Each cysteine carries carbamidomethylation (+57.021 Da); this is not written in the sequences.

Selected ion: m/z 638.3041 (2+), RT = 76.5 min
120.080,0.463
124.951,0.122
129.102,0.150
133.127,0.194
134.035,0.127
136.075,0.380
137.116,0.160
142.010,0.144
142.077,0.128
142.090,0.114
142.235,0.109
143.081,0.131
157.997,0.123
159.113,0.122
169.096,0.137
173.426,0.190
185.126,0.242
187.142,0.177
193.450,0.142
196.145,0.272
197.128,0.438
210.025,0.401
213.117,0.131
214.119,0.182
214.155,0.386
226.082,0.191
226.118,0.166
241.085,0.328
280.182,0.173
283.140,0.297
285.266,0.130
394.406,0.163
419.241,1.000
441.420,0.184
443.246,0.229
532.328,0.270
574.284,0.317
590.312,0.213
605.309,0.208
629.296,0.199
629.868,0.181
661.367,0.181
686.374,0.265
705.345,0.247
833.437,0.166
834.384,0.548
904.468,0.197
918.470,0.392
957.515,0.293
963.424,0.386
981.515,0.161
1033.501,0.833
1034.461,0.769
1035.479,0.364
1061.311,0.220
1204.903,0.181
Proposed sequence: QIAEEDFYEK[+4.0251]
Conf.: 99%
Close rivals: none in contention
Modified residues: a SILAC label on K10
Chemical formula: C57H78[2H]4N12O21
Calculated mass: 1274.5969 Da
Error: -2.5 ppm
Explained intensity: 31%
Bond coverage: 8 of 9
Taxon: Homo sapiens
Annotated peaks:
imm F: 120.080
y1-18: 133.127
imm Y: 136.075
a2: 214.155
y2: 280.182
y3: 443.246
y9^2: 574.284
y4: 590.312
p-18^2: 629.296
y5: 705.345
y6: 834.384
y7: 963.424
y8: 1034.461

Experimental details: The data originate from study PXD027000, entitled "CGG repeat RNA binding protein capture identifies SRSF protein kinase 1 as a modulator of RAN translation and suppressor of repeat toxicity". This sample is of Homo sapiens origin. Conditions of this sample: strain: HEK293T; material: cells; extract: FLAG pull-down of PP7-tagged RNA. Digestion: trypsin. Instrument used: Orbitrap Fusion. Fragmentation used: HCD.